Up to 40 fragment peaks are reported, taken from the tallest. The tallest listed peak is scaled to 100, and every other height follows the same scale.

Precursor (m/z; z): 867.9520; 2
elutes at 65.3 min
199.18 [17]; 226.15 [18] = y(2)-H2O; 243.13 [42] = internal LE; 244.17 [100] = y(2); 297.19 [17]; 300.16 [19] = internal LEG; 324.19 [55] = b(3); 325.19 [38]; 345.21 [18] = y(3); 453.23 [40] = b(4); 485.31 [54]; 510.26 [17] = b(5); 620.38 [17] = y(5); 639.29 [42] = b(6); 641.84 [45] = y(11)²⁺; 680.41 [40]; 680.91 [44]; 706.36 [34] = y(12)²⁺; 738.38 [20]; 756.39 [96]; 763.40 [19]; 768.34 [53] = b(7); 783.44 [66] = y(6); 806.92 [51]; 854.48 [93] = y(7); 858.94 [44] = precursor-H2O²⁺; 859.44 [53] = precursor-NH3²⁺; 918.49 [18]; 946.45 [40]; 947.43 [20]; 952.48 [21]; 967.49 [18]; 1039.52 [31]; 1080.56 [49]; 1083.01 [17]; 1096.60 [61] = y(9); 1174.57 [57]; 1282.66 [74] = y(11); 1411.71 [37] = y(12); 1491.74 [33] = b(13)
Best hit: (pyro)-QVLEGEEIAYKFTPK
Match probability: 99%
PTMs: cyclisation to pyroglutamate on the N-terminus
Monoisotopic mass: 1733.8876 Da
Matched intensity: 59%
Backbone bonds with an ion: 10 of 14
Protein match: Lamin-B2 (LMNB2, Q03252)
Location: 506-520
Observed mass: 1733.889 Da
Residues the ladder does not order: Q1-L3, K11-F12, P14-K15

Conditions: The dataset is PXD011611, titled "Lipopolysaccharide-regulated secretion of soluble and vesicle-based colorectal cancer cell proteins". Origin (species): Homo sapiens. Recorded for this sample: health: colorectal cancer. Cleaved with trypsin. Acquisition details: instrument Q Exactive, fragmentation HCD.